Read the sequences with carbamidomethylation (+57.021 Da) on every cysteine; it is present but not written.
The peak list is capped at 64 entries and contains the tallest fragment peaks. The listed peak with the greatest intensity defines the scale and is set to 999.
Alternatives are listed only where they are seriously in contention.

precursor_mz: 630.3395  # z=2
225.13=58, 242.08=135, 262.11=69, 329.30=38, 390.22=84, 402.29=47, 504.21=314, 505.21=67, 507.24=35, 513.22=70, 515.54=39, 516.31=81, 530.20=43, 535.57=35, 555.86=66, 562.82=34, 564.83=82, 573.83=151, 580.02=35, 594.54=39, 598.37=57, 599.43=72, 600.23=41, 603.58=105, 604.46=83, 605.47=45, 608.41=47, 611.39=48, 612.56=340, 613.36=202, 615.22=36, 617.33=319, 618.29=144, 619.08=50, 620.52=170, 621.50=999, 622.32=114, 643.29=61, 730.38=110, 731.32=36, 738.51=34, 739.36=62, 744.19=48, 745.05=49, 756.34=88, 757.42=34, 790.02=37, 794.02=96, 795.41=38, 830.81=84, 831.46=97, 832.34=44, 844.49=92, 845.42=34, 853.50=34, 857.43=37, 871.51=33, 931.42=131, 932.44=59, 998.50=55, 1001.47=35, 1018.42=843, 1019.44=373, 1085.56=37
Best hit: IQSSNLLNQSR
Posterior probability: 99%
Modifications: none
Molecular formula: C51H90N18O19
Calculated monoisotopic mass: 1258.6630 Da
Error: +1.2 ppm
Matched intensity: 65%
Cleavages seen: 10 of 10
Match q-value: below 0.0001
Residues whose order the peaks leave open: none
Interpreted peaks: b2-NH3 at 225.13, b2 at 242.08, y2 at 262.11, y3 at 390.22, y4 at 504.21, y4 iso1 at 505.21, b5-NH3 at 513.22, b5 at 530.20, y10-H2O++ at 564.83, y10++ at 573.83, y5 at 617.33, y5 iso1 at 618.29, precursor-H2O++ at 621.50, b6 at 643.29, y6 at 730.38, y6 iso1 at 731.32, b7-NH3 at 739.36, b7 at 756.34, b7 iso1 at 757.42, y7 at 844.49, y7 iso1 at 845.42, b8-NH3 at 853.50, y8 at 931.42, y8 iso1 at 932.44, b9 at 998.50, y9-NH3 at 1001.47, y9 at 1018.42, y9 iso1 at 1019.44, b10 at 1085.56

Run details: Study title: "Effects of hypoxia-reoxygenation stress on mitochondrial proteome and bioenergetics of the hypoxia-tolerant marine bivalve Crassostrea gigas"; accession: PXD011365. Material from Magallana gigas was analysed. Conditions of this sample: material: gill mitochondria; extract: phosphoprotein-enriched mitochondrial proteins. Protein cleavage by trypsin. Low-resolution MS/MS; allow 0.5 m/z on fragment masses.